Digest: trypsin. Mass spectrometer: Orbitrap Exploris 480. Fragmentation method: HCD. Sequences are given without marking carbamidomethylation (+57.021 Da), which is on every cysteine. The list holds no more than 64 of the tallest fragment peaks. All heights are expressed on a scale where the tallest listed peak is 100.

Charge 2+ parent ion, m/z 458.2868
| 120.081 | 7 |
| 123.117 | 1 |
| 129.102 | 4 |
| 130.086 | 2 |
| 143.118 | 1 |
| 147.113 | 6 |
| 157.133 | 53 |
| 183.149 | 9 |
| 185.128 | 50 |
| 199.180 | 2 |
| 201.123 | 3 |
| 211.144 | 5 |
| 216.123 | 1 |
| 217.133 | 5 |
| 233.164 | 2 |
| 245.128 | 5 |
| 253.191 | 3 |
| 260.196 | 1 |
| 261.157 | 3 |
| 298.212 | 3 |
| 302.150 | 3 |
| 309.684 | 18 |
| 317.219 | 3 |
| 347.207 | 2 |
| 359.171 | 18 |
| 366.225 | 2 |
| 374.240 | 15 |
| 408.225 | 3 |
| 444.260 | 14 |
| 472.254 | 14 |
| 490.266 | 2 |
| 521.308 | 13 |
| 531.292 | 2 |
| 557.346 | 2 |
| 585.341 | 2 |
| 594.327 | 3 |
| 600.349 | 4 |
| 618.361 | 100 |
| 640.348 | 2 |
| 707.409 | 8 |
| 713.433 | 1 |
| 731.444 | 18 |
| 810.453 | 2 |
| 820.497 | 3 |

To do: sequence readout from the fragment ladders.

Precursor record: m/z 458.2868 | charge 2+ | neutral mass 914.559 Da.

The y series is read from the C-terminus and starts from water plus a proton (19.018):
y1 147.113: +128.095 = K
y2 260.196: +113.083 = L/I
y3 317.219: +57.023 = G
y4 374.240: +57.021 = G
y5 521.308: +147.068 = F
y6 618.361: +97.053 = P
y7 731.444: +113.083 = L/I
Gap between the last y ion and the whole peptide (MH+): 184.12 = a gap consistent with A + L/I

Stepping through the b ions from the N-terminus, beginning from a proton (1.007):
b2 185.128: +184.121 = a gap consistent with A + L/I
b3 298.212: +113.084 = L/I

Together the steps give (184.121 Da)LPFGGLK, with each open stretch written as its mass. Leu and Ile weigh the same, so both are written L.

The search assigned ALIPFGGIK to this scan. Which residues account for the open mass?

184.121: AL, 184.121 by calculation
The peptide's calculated mass is 914.559 Da.

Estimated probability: 0.99
Fragment ions:
618.361: y6
157.133: a2
185.128: b2
359.171: internal PFGG
731.444: y7
309.684: y6²⁺
374.240: y4
472.254: internal PFGGI
521.308: y5
183.149: internal IP-CO
120.081: imm F
147.113: y1
217.133: internal PF-CO
211.144: internal IP
245.128: internal PF
129.102: y1-H2O
317.219: y3
298.212: b3
302.150: internal PFG
261.157: y5²⁺
366.225: y7²⁺
130.086: y1-NH3
260.196: y2